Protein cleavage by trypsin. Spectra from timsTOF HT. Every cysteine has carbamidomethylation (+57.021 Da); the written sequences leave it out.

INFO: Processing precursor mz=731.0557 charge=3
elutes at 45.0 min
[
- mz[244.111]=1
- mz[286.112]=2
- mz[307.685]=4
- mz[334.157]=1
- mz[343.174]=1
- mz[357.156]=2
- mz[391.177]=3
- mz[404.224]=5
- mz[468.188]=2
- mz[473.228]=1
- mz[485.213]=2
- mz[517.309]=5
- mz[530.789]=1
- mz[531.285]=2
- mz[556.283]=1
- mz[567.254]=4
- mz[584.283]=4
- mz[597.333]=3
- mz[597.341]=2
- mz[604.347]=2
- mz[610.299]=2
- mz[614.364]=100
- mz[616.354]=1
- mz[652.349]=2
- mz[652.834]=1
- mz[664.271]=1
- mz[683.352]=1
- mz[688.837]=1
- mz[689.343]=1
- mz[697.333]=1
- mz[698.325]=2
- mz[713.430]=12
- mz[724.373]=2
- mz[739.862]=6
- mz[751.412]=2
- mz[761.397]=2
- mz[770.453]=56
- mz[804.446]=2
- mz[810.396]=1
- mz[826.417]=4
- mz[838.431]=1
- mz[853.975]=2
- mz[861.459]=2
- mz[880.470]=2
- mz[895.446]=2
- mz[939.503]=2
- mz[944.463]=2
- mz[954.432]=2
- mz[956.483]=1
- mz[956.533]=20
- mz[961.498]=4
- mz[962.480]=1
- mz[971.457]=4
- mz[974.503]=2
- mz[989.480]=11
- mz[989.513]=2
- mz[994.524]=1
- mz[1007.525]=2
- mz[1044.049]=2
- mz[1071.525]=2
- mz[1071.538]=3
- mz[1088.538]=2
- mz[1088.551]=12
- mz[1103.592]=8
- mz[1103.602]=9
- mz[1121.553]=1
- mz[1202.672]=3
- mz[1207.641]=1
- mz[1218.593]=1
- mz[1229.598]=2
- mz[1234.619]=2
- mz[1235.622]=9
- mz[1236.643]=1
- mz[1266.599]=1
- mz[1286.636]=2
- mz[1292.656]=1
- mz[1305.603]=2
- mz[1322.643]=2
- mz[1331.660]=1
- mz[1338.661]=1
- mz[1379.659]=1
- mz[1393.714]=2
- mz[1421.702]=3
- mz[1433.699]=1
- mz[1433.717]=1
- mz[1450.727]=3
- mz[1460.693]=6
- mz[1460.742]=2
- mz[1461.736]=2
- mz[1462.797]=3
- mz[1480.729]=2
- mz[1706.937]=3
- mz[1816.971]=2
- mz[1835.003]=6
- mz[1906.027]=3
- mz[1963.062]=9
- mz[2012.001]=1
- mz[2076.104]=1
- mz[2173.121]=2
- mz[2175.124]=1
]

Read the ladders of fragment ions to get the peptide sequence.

The precursor at m/z 731.0557, charge 3+, has a neutral mass of 2190.145 Da.

Take water plus a proton (19.018) as the start and read the y series from the C-terminus:
y ion 404.224: +385.206 = unidentified residues
y ion 517.309: +113.085 = L/I
y ion 614.364: +97.055 = P
y ion 713.430: +99.066 = V
y ion 770.453: +57.023 = G
y ion 956.533: +186.080 = W
y ion 1103.602: +147.069 = F
y ion 1202.672: +99.070 = V
y ion 1706.937: +504.265 = unidentified residues
y ion 1835.003: +128.066 = Q
y ion 1906.027: +71.024 = A
y ion 1963.062: +57.035 = G
End of the y ladder to MH+: 228.09 = a mass that would fit M + P, or N + N

b series (read from the N-terminus; start 1.007, a proton):
b ion 286.112: +285.105 = unidentified residues
b ion 357.156: +71.044 = A
b ion 485.213: +128.057 = Q
b ion 584.283: +99.070 = V
b ion 698.325: +114.042 = N
b ion 826.417: +128.092 = K
b ion 989.480: +163.063 = Y
b ion 1088.551: +99.071 = V
b ion 1235.622: +147.071 = F
b ion 1421.702: +186.080 = W

What the steps support is <228.09>GAQVNKYVFWGVPL<385.206>; they leave the rest open. Leu and Ile weigh the same, so both are written L.

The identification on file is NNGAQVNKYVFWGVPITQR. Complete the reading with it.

Gap 228.09 -> NN (228.086)
Gap 385.206 -> TQR (385.207)
Peptide mass: 2190.133 Da (calculated).

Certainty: almost certain, 99%
What each peak is: 244.111 is int. WG | 286.112 is b3 | 307.685 is y5^2 | 334.157 is int. FW | 357.156 is b4 | 391.177 is int. FWG | 404.224 is y3 | 468.188 is b5-NH3 | 485.213 is b5 | 517.309 is y4 | 556.283 is a6 | 567.254 is b6-NH3 | 584.283 is b6 | 597.333 is y5-NH3 | 614.364 is y5 | 698.325 is b7 | 713.430 is y6 | 739.862 is b13^2 | 770.453 is y7 | 804.446 is y13^2 | 826.417 is b8 | 853.975 is y14^2 | 939.503 is y8-NH3 | 956.533 is y8 | 989.480 is b9 | 1071.525 is b10-NH3 | 1088.551 is b10 | 1103.602 is y9 | 1202.672 is y10 | 1218.593 is b11-NH3 | 1235.622 is b11 | 1421.702 is b12 | 1706.937 is y14 | 1816.971 is y15-H2O | 1835.003 is y15 | 1906.027 is y16 | 1963.062 is y17